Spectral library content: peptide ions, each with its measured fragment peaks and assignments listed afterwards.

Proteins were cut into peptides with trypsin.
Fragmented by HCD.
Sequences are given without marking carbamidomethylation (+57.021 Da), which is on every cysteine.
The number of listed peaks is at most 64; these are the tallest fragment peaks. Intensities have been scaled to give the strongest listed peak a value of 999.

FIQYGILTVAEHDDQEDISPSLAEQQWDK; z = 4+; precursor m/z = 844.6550
101.071 <210> = Q immonium
110.072 <124> = H immonium
120.081 <559> = F immonium
129.102 <195> = y1-H2O
130.087 <106> = y1-NH3
136.076 <261> = Y immonium
147.113 <225> = y1
157.097 <162> = SP-CO internal
167.082 <144> = SP-H2O internal
173.129 <64> = TV-CO internal
185.092 <350> = SP internal
201.123 <220> = TV internal
216.098 <59> = y3-NH3(2+)
226.119 <128>
227.103 <60>
233.165 <857> = a2
240.098 <119>
242.150 <110> = IQ internal
254.114 <174>
261.160 <367> = b2
262.140 <160> = y2
264.134 <151>
272.172 <262>
280.166 <132> = ISP-H2O internal
298.176 <64> = ISP internal
334.176 <64> = YGI internal
349.151 <61> = QYG internal
369.214 <108> = PSLA internal
389.218 <614> = b3
417.214 <116>
445.209 <121>
448.219 <283> = y3
559.252 <62> = y4-NH3
576.277 <161> = y4
601.296 <510> = y10(2+)
609.303 <144> = b5
644.814 <140> = y11(2+)
658.353 <62>
687.310 <60> = y5-NH3
704.338 <211> = y5
722.386 <170> = b6
799.430 <232>
815.370 <97> = y6-H2O
833.377 <428> = y6
848.877 <123>
857.882 <159>
869.292 <132>
904.415 <999> = y7
940.330 <344>
1017.500 <487> = y8
1039.394 <171>
1104.534 <508> = y9
1114.521 <99>
1140.445 <330>
1183.576 <65> = y10-H2O
1184.571 <125>
1201.584 <865> = y10
1253.529 <373>
1288.612 <184> = y11
1366.615 <119>
1423.634 <165>
1435.626 <60>
1586.693 <124>
1587.699 <139>
Conf.: firm